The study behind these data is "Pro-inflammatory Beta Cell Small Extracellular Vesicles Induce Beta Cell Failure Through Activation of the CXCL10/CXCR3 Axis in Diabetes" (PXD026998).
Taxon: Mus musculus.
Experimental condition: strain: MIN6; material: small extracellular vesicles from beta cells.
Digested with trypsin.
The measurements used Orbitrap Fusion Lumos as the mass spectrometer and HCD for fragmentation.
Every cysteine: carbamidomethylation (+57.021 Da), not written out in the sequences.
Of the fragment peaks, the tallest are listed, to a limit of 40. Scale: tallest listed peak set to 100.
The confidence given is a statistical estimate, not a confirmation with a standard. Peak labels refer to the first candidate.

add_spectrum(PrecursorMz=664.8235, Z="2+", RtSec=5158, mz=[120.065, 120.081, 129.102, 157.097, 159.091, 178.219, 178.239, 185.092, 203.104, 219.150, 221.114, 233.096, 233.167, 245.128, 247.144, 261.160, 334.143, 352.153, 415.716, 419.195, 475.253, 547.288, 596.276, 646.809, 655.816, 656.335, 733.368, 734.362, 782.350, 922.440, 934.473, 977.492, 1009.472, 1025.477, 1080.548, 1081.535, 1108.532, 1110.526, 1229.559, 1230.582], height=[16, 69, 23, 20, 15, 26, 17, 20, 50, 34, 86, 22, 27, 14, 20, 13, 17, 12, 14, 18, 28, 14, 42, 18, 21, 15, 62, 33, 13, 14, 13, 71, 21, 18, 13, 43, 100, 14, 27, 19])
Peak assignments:
* 120.065 = y1
* 221.114 = y2
* 352.153 = y3
* 596.276 = y5
* 782.350 = y6
* 1025.477 = y8
* 1229.559 = y10
* 157.097 = b2
* 419.195 = b4
* 547.288 = b5
* 733.368 = b6
* 415.716 = b7^2
* 977.492 = b8
* 1108.532 = b9
* 203.104 = y2-H2O
* 334.143 = y3-H2O
* 129.102 = a2
* 655.816 = precursor-H2O^2
* 233.096 = int(MT)
* 245.128 = int(PF)
* 120.081 = imm. F
* 159.091 = imm. W
Peptide call: VGFDKWPFMTT, probability 99%
Formula: C64H89N13O16S; Monoisotopic mass: 1327.6271 Da; Share of listed intensity explained: 66%; Taxon: Mus musculus; Specificity: one end was not made by the enzyme